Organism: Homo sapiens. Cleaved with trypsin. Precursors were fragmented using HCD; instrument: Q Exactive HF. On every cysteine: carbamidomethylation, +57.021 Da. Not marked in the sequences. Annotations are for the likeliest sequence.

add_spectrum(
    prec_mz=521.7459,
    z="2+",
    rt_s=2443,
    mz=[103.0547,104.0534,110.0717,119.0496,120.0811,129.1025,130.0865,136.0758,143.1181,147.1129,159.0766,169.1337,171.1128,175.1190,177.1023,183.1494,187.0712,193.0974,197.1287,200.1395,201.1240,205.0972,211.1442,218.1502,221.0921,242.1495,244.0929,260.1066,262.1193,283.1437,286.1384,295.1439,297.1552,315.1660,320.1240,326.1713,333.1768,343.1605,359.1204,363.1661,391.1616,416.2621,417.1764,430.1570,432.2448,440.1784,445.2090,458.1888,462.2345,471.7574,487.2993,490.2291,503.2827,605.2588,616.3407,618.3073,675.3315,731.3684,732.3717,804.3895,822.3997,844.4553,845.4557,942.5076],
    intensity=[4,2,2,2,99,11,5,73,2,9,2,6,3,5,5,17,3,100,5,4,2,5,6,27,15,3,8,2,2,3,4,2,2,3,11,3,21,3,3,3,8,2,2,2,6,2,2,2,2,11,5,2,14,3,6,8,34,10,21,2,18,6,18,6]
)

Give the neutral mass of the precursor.
Computed: 1041.477 Da. Method: (m/z − 1.00728) × 2.

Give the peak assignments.
y1 +K 147.1129, y2 +A 218.1502, y3 +D 333.1768, y4 +V 432.2448, y5 +A 503.2827, y6 +D 618.3073, y7 +G 675.3315, y8 +F 822.3997, b2 +GY 221.0921, y1-H2O 129.1025, y1-NH3 130.0865, y2-H2O 200.1395, y2-NH3 201.1240, y3-H2O 315.1660, y8-H2O 804.3895, a2 193.0974, internal AV-CO 143.1181, internal DA-CO 159.0766, internal AV 171.1128, internal FG-CO 177.1023, internal DA 187.0712, internal FG 205.0972, internal GDA 244.0929, internal DAV 286.1384, internal FGD 320.1240, internal GDAV 343.1605, internal FGDA 391.1616, imm F 120.0811, imm Y 136.0758

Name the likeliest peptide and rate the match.
GYFGDAVDAK
Probability: 0.99

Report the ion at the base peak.
m/z: 193.0974 | Ion: a2 | Description: the first 2 residues (GY), charge 1+, minus CO

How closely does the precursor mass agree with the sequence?
m/z (calc) = 521.7456; error = +0.5 ppm.

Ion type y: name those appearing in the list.
y1, y2, y3, y4, y5, y6, y7 and y8.